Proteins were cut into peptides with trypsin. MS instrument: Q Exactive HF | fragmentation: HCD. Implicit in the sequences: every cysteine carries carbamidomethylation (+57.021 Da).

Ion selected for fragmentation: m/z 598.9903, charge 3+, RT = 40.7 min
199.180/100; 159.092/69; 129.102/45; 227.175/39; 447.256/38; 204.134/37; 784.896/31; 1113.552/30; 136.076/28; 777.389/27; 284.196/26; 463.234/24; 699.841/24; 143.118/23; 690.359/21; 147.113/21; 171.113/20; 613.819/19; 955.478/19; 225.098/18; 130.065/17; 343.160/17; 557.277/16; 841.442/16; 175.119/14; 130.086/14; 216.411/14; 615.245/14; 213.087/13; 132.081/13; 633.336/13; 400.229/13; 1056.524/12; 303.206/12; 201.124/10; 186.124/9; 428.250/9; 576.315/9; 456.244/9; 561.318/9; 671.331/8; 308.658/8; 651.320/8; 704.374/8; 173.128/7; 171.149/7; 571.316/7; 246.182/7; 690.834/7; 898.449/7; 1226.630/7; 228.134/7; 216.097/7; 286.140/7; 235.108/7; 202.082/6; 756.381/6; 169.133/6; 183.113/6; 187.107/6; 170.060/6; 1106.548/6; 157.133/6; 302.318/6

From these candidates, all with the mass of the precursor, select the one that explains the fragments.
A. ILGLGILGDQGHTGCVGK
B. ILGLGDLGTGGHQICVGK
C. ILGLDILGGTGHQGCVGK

B

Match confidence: 0.99
Peak labels: 147.11 y1+ | 204.13 y2+ | 303.21 y3+ | 463.23 y4+ | 576.32 y5+ | 704.37 y6+ | 841.44 y7+ | 898.45 y8+ | 955.48 y9+ | 1056.52 y10+ | 1113.55 y11+ | 557.28 y11++ | 1226.63 y12+ | 613.82 y12++ | 671.33 y13++ | 699.84 y14++ | 756.38 y15++ | 784.90 y16++ | 227.18 b2+ | 284.20 b3+ | 129.10 y1-H2O+ | 130.09 y1-NH3+ | 186.12 y2-H2O+ | 187.11 y2-NH3+ | 690.83 y14-H2O++ | 199.18 a2+ | 143.12 LG-CO internal | 171.11 LG internal | 216.10 GTG internal | 228.13 GLG internal | 286.14 LGD internal | 343.16 GLGD internal